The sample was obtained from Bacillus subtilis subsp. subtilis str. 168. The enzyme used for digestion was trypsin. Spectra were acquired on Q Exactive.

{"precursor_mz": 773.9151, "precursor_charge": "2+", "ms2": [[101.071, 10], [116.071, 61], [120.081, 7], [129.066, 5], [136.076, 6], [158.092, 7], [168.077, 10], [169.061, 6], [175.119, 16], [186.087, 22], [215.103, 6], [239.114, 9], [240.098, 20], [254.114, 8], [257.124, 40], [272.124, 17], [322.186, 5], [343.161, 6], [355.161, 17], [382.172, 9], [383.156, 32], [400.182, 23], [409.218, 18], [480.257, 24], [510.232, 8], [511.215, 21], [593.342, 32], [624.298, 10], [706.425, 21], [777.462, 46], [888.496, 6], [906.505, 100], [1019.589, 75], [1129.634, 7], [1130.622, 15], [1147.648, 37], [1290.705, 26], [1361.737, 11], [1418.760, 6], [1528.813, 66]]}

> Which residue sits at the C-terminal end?
R, that is, arginine.

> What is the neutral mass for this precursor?
1545.816 Da, from (m/z − 1.00728) × 2.

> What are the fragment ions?
101.071 is a1 | 120.081 is Imm-F | 129.066 is GA internal | 158.092 is a2 | 168.077 is b2-H2O | 169.061 is b2-NH3 | 175.119 is y1 | 186.087 is b2 | 215.103 is AE[+14.0157] internal | 239.114 is b3-H2O | 240.098 is b3-NH3 | 254.114 is E[+14.0157]Q-H2O internal | 257.124 is b3 | 272.124 is E[+14.0157]Q internal | 322.186 is y2 | 343.161 is AE[+14.0157]Q internal | 382.172 is b4-H2O | 383.156 is b4-NH3 | 400.182 is b4 | 409.218 is y3 | 480.257 is y4 | 510.232 is b5-H2O | 511.215 is b5-NH3 | 593.342 is y5 | 624.298 is b6-NH3 | 706.425 is y6 | 777.462 is y7 | 888.496 is y8-H2O | 906.505 is y8 | 1019.589 is y9 | 1129.634 is y10-H2O | 1130.622 is y10-NH3 | 1147.648 is y10 | 1290.705 is y11 | 1361.737 is y12 | 1418.760 is y13

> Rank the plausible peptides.
QGAE[+14.0157]QIEAILASFR
P(correct): 90%

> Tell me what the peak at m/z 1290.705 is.
The identity of the m/z 1290.705 peak is y11: the last 11 residues (EQIEAILASFR), charge 1+.